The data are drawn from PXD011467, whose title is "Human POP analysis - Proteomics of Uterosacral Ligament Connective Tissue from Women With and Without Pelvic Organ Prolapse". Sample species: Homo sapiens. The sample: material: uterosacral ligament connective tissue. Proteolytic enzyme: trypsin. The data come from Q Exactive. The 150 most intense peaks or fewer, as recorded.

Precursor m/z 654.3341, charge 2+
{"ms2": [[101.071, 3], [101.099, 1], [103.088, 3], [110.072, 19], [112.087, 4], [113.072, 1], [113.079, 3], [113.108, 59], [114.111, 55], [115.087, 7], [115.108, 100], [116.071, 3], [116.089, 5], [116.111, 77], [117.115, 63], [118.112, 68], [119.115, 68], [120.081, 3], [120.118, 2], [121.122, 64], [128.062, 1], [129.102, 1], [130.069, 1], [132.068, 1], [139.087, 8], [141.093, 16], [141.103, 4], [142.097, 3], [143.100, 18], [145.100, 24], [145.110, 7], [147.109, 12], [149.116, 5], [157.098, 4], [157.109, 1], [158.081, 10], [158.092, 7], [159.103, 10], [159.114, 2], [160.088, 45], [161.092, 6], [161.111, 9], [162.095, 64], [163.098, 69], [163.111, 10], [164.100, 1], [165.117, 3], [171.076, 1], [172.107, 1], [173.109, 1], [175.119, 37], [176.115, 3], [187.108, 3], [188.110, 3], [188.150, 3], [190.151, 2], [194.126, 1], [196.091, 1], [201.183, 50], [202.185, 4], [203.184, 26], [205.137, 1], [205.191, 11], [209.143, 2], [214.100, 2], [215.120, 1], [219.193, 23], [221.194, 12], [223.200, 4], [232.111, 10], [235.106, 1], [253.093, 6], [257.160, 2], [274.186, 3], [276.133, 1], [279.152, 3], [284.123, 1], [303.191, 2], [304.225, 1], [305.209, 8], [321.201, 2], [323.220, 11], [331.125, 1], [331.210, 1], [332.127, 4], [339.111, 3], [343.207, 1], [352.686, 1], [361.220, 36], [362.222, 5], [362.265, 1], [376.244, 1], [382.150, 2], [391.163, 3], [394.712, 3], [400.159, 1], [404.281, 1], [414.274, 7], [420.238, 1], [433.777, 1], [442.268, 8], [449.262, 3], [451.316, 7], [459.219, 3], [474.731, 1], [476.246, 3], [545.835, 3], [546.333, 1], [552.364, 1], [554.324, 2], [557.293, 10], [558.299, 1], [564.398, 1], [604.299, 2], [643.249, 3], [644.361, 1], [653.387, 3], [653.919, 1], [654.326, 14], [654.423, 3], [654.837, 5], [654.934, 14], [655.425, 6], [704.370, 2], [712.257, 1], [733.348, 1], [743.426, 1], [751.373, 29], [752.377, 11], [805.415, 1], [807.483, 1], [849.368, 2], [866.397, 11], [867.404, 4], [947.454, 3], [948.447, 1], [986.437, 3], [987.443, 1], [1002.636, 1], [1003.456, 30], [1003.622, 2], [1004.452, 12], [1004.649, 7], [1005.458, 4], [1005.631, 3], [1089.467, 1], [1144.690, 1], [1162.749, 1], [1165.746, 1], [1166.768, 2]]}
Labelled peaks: immonium Q = 101.071, immonium H = 110.072, immonium R-NH3 = 112.087, reporter = 113.108, reporter = 114.111, reporter = 115.108, reporter = 116.111, reporter = 117.115, reporter = 118.112, reporter = 119.115, reporter = 120.118, reporter = 121.122, y1-H2O = 157.109, y1-NH3 = 158.092, y1 = 175.119, y2-NH3 = 257.160, y2 = 274.186, int QDS = 331.125, y3-H2O = 343.207, y3 = 361.220, y3 13C = 362.222, int DFQ = 391.163, a1 = 414.274, b1 = 442.268, y4-NH3 = 459.219, y4 = 476.246, b2 = 557.293, b2 13C = 558.299, y5 = 604.299, b3 = 704.370, y6-H2O = 733.348, y6 = 751.373, y6 13C = 752.377, y7-NH3 = 849.368, y7 = 866.397, y7 13C = 867.404, b5 = 947.454
Putative peptide: [+304.2054]-HDFQDSVR (0.99)
Chemical formula: C49[13C]7H86N17[15N]O18 | Theoretical neutral mass: 1306.6573 Da | Precursor error: -2.8 ppm | Organism: Homo sapiens | Order not fixed by the main ion series: none